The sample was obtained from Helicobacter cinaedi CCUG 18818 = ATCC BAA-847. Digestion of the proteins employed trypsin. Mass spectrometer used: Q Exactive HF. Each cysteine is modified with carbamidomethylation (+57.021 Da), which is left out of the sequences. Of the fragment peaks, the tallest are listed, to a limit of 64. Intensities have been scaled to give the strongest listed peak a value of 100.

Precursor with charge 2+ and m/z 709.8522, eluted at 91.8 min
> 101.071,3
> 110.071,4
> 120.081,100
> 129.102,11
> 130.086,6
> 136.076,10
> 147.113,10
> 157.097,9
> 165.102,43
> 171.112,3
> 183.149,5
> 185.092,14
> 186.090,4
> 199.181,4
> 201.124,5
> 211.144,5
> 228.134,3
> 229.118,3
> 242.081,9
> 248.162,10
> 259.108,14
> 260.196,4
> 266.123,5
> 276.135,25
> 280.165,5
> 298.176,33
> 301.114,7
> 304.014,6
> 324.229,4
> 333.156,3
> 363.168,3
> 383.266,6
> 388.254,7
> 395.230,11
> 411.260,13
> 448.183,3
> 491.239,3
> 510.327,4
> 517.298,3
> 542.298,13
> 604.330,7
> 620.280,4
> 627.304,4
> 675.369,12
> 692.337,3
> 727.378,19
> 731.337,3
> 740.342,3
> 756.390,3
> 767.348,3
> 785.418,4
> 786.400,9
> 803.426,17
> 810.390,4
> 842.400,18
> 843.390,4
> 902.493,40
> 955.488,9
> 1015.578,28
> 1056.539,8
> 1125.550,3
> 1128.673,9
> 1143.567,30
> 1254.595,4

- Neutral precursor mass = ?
  Multiplying (m/z − 1.00728) by 2 gives a neutral mass of 1417.690 Da.

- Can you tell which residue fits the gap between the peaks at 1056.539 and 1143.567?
  Observed 87.028, residue mass 87.032, matched to serine (S).

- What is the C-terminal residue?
  K = lysine.

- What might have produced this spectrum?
  FQSTLDGQFFTK
Probability: 0.99

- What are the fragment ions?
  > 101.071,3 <Imm-Q>
> 110.071,4 <n/a>
> 120.081,100 <Imm-F>
> 129.102,11 <y_1-H2O>
> 130.086,6 <y_1-NH3>
> 136.076,10 <n/a>
> 147.113,10 <y_1>
> 157.097,9 <n/a>
> 165.102,43 <n/a>
> 171.112,3 <n/a>
> 183.149,5 <n/a>
> 185.092,14 <n/a>
> 186.090,4 <n/a>
> 199.181,4 <n/a>
> 201.124,5 <int. LD-CO>
> 211.144,5 <n/a>
> 228.134,3 <n/a>
> 229.118,3 <int. LD>
> 242.081,9 <n/a>
> 248.162,10 <y_2>
> 259.108,14 <b_2-NH3>
> 260.196,4 <n/a>
> 266.123,5 <n/a>
> 276.135,25 <b_2>
> 280.165,5 <n/a>
> 298.176,33 <n/a>
> 301.114,7 <int. DGQ>
> 304.014,6 <n/a>
> 324.229,4 <n/a>
> 333.156,3 <int. GQF>
> 363.168,3 <b_3>
> 383.266,6 <n/a>
> 388.254,7 <n/a>
> 395.230,11 <y_3>
> 411.260,13 <n/a>
> 448.183,3 <int. DGQF>
> 491.239,3 <n/a>
> 510.327,4 <n/a>
> 517.298,3 <n/a>
> 542.298,13 <y_4>
> 604.330,7 <n/a>
> 620.280,4 <n/a>
> 627.304,4 <y_11-H2O(2+)>
> 675.369,12 <n/a>
> 692.337,3 <n/a>
> 727.378,19 <y_6>
> 731.337,3 <b_7-H2O>
> 740.342,3 <n/a>
> 756.390,3 <n/a>
> 767.348,3 <n/a>
> 785.418,4 <n/a>
> 786.400,9 <n/a>
> 803.426,17 <n/a>
> 810.390,4 <n/a>
> 842.400,18 <y_7>
> 843.390,4 <n/a>
> 902.493,40 <n/a>
> 955.488,9 <y_8>
> 1015.578,28 <n/a>
> 1056.539,8 <y_9>
> 1125.550,3 <y_10-H2O>
> 1128.673,9 <n/a>
> 1143.567,30 <y_10>
> 1254.595,4 <b_11-H2O>

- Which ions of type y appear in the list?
  y1, y2, y3, y4, y6, y7, y8, y9 and y10.

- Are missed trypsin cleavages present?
  No missed sites.